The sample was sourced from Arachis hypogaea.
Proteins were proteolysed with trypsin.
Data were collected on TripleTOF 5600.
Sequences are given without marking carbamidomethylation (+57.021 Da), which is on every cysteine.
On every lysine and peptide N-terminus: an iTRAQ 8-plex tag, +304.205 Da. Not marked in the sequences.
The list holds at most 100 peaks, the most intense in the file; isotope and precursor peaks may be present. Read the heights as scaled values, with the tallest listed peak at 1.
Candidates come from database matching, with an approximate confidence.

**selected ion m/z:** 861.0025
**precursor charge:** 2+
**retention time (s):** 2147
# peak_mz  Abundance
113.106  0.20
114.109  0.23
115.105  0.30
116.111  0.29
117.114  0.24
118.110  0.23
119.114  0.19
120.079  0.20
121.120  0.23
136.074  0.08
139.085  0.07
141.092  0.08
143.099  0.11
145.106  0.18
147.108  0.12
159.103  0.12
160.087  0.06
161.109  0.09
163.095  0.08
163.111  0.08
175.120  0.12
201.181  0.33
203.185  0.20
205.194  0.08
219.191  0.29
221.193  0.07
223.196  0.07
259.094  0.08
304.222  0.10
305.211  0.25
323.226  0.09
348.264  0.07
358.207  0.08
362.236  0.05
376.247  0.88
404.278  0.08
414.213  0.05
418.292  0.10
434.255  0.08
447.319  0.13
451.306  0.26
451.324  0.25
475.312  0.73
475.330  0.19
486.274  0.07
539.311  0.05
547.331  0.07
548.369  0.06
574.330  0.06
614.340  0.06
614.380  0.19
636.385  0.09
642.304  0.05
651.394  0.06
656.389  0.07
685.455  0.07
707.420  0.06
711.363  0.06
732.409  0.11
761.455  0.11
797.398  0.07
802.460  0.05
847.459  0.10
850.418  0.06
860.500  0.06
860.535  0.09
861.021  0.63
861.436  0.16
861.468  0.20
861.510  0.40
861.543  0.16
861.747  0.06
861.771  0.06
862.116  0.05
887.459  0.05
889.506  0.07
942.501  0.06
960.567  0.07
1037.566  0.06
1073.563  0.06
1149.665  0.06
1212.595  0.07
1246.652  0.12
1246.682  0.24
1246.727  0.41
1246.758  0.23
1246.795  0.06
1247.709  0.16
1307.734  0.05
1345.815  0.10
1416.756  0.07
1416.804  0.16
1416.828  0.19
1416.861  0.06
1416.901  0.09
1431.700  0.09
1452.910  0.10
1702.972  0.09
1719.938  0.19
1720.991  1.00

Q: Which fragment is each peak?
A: 451.324 = y1 +K; 614.380 = y2 +Y; 761.455 = y3 +F; 889.506 = y4 +Q; 1149.665 = y6 +LF; 1246.727 = y7 +P; 376.247 = b1 +A; 475.312 = b2 +V; 685.455 = b4 +PL; 960.567 = b6 +FQ; 447.319 = a2; 136.074 = immonium Y; 305.211 = tag ion; 113.106 = tag reporter; 114.109 = tag reporter; 115.105 = tag reporter; 116.111 = tag reporter; 117.114 = tag reporter; 118.110 = tag reporter; 119.114 = tag reporter; 121.120 = tag reporter

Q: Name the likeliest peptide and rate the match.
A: AVPLFQFYK [very likely]